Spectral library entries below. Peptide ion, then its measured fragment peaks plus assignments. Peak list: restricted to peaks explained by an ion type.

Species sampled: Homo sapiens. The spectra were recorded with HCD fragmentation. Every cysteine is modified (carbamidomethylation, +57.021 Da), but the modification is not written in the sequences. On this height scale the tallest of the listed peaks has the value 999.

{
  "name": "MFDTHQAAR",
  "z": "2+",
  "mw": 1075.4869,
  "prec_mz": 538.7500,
  "peaks": [[110.07,137,"imm. H"],[120.08,258,"imm. F"],[158.09,69,"y1-17"],[175.12,472,"y1"],[239.11,67,"TH internal"],[246.16,66,"y2"],[251.12,927,"a2"],[279.11,87,"b2"],[291.66,274,"y5(2+)"],[317.19,249,"y3"],[342.18,273,"y6(2+)"],[399.70,66,"y7(2+)"],[445.25,708,"y4"],[473.23,273,"y8(2+)"],[530.23,268,"prec-17(2+)"],[582.31,693,"y5"],[683.36,530,"y6"],[798.38,999,"y7"],[945.45,406,"y8"]]
}
How sure: firm, 99%

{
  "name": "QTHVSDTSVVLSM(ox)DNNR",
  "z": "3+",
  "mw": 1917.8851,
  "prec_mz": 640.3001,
  "peaks": [[110.07,124,"imm. H"],[173.13,43,"LS-28 internal"],[175.12,101,"y1"],[185.16,121,"VL-28 internal"],[187.11,38,"VS internal"],[201.12,45,"LS internal"],[213.16,53,"VL internal"],[289.16,60,"y2"],[333.14,35,"y5(2+)"],[344.65,76,"y6-64(2+)"],[350.14,38,"b3-17"],[367.17,62,"b3"],[376.65,145,"y6(2+)"],[403.20,257,"y3"],[419.69,167,"b8-18(2+)"],[428.69,45,"b8(2+)"],[433.19,79,"y7(2+)"],[448.23,50,"b4-18"],[449.21,47,"b4-17"],[466.24,102,"b4"],[469.22,121,"b9-18(2+)"],[473.72,36,"y8-18(2+)"],[478.23,47,"b9(2+)"],[518.23,286,"y4"],[601.27,142,"y5-64"],[665.27,260,"y5"],[688.30,626,"y6-64"],[734.29,65,"y6-18"],[735.27,60,"y6-17"],[751.34,47,"b7-18"],[752.30,999,"y6"],[769.35,94,"b7"],[801.38,535,"y7-64"],[838.37,493,"b8-18"],[847.37,48,"y7-18"],[848.36,45,"y7-17"],[856.38,362,"b8"],[865.38,626,"y7"],[900.45,210,"y8-64"],[927.45,46,"a9"],[937.44,493,"b9-18"],[955.45,363,"b9"],[964.45,231,"y8"],[1036.50,69,"b10-18"],[1037.49,80,"b10-17"],[1054.52,220,"b10"]]
}
How sure: firm, 99%

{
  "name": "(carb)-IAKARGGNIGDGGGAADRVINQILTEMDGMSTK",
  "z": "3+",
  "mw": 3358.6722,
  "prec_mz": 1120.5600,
  "peaks": [[129.10,29,"a1"],[147.11,26,"y1"],[185.16,304,"VI-28 internal"],[213.16,210,"VI internal"],[228.13,35,"b2"],[242.15,21,"QI internal"],[243.11,553,"NQ internal"],[248.16,66,"y2"],[327.20,143,"VIN internal"],[335.19,252,"y3"],[356.19,466,"INQ internal"],[356.23,19,"b3"],[455.26,359,"VINQ internal"],[466.23,33,"y4"],[469.27,107,"INQI internal"],[523.25,373,"y5"],[620.27,19,"y6-18"],[638.28,151,"y6"],[725.83,18,"y13-17(2+)"],[769.32,294,"y7"],[880.35,26,"y8-18"],[898.36,189,"y8"],[981.39,26,"y9-18"],[999.41,695,"y9"],[1094.49,92,"y10-18"],[1112.49,999,"y10"],[1225.57,246,"y11"],[1353.65,33,"y12"],[1467.68,88,"y13"],[1679.83,190,"y15"]]
}
How sure: firm, 99%

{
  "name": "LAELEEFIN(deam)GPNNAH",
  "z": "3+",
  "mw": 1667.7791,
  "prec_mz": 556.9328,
  "peaks": [[102.05,131,"imm. E"],[110.07,112,"imm. H"],[120.08,999,"imm. F"],[156.08,172,"y1"],[157.13,138,"a2"],[185.13,215,"b2"],[201.09,67,"AE internal"],[201.12,78,"IN(deam)-28 internal"],[215.14,66,"EL-28 internal"],[229.12,41,"IN(deam) internal"],[243.13,134,"EL internal"],[259.09,72,"EE internal"],[276.63,272,"y5(2+)"],[305.14,52,"y6(2+)"],[314.17,152,"b3"],[354.16,42,"ELE-18 internal"],[362.65,111,"y7(2+)"],[372.18,114,"ELE internal"],[406.16,44,"EEF internal"],[419.20,80,"y8(2+)"],[427.25,52,"b4"],[443.21,62,"AELE internal"],[455.20,75,"y4"],[519.24,51,"y14(3+)"],[609.27,265,"y6"],[685.34,217,"b6"],[707.27,145,"y7-17"],[724.30,792,"y7"],[804.41,40,"a7"],[832.41,160,"b7"],[837.38,89,"y8"]]
}
How sure: firm, 99%